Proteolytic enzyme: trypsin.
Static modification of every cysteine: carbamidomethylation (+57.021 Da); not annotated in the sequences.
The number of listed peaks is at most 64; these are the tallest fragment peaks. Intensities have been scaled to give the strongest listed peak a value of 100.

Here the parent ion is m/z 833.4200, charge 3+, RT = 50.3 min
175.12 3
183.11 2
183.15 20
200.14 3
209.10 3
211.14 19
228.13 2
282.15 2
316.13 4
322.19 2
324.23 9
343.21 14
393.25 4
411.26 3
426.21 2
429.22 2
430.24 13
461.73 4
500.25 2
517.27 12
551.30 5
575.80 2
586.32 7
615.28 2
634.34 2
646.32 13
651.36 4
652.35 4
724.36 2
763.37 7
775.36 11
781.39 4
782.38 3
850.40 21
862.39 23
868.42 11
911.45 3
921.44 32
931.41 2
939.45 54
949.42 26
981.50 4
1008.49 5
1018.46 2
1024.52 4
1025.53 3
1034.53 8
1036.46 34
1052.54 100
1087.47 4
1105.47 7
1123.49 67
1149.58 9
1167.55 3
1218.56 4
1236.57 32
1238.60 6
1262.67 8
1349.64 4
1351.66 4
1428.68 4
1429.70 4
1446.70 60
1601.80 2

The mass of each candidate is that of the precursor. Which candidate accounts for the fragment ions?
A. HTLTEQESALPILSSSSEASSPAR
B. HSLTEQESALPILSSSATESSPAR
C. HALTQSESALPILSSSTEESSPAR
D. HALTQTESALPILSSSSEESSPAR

Answer: D

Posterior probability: 99%
Peak labels: 175.12 -> y1 | 343.21 -> y3 | 430.24 -> y4 | 517.27 -> y5 | 646.32 -> y6 | 775.36 -> y7 | 862.39 -> y8 | 949.42 -> y9 | 1036.46 -> y10 | 1123.49 -> y11 | 1236.57 -> y12 | 1349.64 -> y13 | 1446.70 -> y14 | 209.10 -> b2 | 322.19 -> b3 | 551.30 -> b5 | 781.39 -> b7 | 868.42 -> b8 | 939.45 -> b9 | 1052.54 -> b10 | 1149.58 -> b11 | 1262.67 -> b12 | 931.41 -> y9-18 | 1105.47 -> y11-18 | 1218.56 -> y12-18 | 1428.68 -> y14-18 | 634.34 -> b6-18 | 763.37 -> b7-18 | 850.40 -> b8-18 | 921.44 -> b9-18 | 1034.53 -> b10-18 | 911.45 -> a9 | 183.15 -> int LP-28 | 211.14 -> int LP | 324.23 -> int LPI | 411.26 -> int PILS | 1429.70 -> y14-18 iso1